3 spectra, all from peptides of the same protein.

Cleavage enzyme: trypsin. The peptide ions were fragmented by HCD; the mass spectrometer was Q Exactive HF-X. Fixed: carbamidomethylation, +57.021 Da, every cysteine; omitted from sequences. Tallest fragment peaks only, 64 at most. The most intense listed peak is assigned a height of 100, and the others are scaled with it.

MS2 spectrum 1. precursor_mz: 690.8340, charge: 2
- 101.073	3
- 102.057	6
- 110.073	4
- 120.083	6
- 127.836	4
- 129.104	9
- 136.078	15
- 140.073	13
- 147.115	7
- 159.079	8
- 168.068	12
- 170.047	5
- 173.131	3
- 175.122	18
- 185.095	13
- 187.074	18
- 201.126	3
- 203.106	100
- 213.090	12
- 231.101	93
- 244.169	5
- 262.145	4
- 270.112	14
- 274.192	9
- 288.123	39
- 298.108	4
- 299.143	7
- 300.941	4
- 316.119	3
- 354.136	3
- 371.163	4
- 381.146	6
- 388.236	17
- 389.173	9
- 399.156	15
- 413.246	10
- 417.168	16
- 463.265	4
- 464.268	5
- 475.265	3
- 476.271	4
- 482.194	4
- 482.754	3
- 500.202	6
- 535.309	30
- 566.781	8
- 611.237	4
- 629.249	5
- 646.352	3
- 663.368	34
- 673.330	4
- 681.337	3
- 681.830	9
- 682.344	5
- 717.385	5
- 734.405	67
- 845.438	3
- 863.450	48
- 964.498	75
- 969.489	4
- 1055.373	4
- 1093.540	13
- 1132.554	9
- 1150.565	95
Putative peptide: TEGETEAQFNVR (firm)
Peak assignments: 101.073 = imm. Q, 102.057 = imm. E, 120.083 = imm. F, 159.079 = internal-EG-28, 175.122 = y1, 187.074 = internal-EG, 203.106 = a2, 213.090 = b2-18, 231.101 = b2, 270.112 = b3-18, 274.192 = y2, 288.123 = b3, 298.108 = internal-EGE-18, 316.119 = internal-EGE, 388.236 = y3, 389.173 = a4, 399.156 = b4-18, 417.168 = b4, 482.754 = y8(2+), 500.202 = b5-18, 535.309 = y4, 566.781 = y10-18(2+), 629.249 = b6-18, 663.368 = y5, 681.830 = parent-18(2+), 717.385 = y6-17, 734.405 = y6, 845.438 = y7-18, 863.450 = y7, 964.498 = y8, 1093.540 = y9, 1132.554 = y10-18, 1150.565 = y10

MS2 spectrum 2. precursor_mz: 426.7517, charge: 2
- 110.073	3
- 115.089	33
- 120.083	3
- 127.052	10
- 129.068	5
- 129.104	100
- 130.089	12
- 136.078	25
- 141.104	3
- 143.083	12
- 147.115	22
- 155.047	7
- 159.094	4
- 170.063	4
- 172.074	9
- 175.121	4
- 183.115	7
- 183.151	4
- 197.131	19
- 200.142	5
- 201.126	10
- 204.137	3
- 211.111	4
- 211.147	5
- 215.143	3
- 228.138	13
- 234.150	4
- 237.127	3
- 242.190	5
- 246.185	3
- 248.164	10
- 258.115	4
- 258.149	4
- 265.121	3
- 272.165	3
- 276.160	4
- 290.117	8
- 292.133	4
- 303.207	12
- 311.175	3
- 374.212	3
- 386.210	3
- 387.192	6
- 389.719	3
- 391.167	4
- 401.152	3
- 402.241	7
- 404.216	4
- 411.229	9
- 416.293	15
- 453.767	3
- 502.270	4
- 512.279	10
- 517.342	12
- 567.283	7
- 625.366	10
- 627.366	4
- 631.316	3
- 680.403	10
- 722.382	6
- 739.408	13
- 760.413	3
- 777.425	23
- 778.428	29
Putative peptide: INITYTK (firm)
Peak assignments: 129.104 = y1-18, 130.089 = y1-17, 136.078 = imm. Y, 147.115 = y1, 200.142 = a2, 211.111 = b2-17, 228.138 = b2, 248.164 = y2, 411.229 = y3, 512.279 = y4, 625.366 = y5, 722.382 = y6-17, 739.408 = y6
Further peaks fit a co-eluting peptide: GNYTLGVK (2+), giving 172.074 = b2, 246.185 = y2, 303.207 = y3, 416.293 = y4, 517.342 = y5, 680.403 = y6

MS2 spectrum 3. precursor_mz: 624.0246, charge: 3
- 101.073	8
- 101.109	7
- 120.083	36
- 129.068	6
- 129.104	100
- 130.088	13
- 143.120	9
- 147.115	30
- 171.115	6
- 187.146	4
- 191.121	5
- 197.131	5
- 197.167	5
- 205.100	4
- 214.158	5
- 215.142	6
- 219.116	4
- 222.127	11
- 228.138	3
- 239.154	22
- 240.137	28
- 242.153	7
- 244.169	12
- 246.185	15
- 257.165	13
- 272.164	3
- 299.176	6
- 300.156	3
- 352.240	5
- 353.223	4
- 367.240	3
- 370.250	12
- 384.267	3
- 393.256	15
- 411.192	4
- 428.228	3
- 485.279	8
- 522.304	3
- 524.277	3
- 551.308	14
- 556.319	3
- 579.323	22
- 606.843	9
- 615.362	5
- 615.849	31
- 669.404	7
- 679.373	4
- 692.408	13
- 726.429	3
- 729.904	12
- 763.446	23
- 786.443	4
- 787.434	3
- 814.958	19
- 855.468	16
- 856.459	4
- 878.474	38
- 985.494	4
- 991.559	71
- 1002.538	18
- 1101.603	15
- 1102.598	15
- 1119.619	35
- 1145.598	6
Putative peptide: AGIGITLVDDKNVQTTPK (firm)
Peak assignments: 101.073 = a2, 101.109 = imm. K, 129.068 = b2, 129.104 = y1-18, 130.088 = y1-17, 147.115 = y1, 214.158 = a3, 242.153 = b3, 244.169 = y2, 299.176 = b4, 556.319 = y5-18, 679.373 = y12(2+), 729.904 = y13(2+), 786.443 = y14(2+), 787.434 = y7, 814.958 = y15(2+), 1145.598 = y10

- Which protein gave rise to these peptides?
  endopeptidase La (BTBSAS_30090, A0A1D2LHV6, Brochothrix thermosphacta).

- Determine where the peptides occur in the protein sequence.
  TEGETEAQFNVR (89-100), INITYTK (179-185), AGIGITLVDDKNVQTTPK (207-224).

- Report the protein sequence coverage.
  Covered residues: 37/352 (11%).